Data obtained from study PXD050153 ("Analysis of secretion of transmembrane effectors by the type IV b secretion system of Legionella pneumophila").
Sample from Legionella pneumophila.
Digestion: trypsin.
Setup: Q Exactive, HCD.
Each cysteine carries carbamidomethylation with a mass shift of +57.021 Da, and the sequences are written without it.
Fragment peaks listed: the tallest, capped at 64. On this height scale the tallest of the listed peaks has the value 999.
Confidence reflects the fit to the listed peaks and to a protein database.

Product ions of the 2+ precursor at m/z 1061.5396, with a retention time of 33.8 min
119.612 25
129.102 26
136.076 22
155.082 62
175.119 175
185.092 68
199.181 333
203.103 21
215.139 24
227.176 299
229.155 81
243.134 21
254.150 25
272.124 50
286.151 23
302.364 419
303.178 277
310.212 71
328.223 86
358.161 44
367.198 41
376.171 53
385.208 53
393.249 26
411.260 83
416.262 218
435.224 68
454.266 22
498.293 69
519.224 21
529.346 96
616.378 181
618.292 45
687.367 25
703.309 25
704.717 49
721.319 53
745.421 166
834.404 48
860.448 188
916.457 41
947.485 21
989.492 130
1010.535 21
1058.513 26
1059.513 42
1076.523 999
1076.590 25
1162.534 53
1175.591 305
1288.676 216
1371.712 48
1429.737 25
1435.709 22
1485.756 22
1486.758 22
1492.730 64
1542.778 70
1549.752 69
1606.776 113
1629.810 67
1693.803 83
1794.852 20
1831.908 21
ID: IITTSGGGM[Oxidation]LVSEDESLIQR
Confidence: high
Mass error: +1.1 ppm; Bond coverage: 18 of 19; Observed mass: 2121.065 Da; Stretches of unproven order: none
Identified fragments: 175.119 y1+, 185.092 internal TT-H2O, 199.181 a2+, 203.103 internal TT, 215.139 internal IT, 227.176 b2+, 286.151 y2-NH3+, 303.178 y2+, 310.212 b3-H2O+, 328.223 b3+, 411.260 b4-H2O+, 416.262 y3+, 498.293 b5-H2O+, 529.346 y4+, 616.378 y5+, 687.367 b8+, 745.421 y6+, 834.404 b9+, 860.448 y7+, 947.485 b10+, 989.492 y8+, 1058.513 y9-H2O+, 1076.523 y9+, 1175.591 y10+, 1288.676 y11+, 1371.712 y12-CH4SO+, 1435.709 y12+, 1485.756 y14-CH4SO+, 1486.758 y14-CH4SO+ iso1, 1492.730 y13+, 1542.778 y15-CH4SO+, 1549.752 y14+, 1606.776 y15+, 1629.810 y16-CH4SO+, 1693.803 y16+, 1794.852 y17+, 1831.908 y18-CH4SO+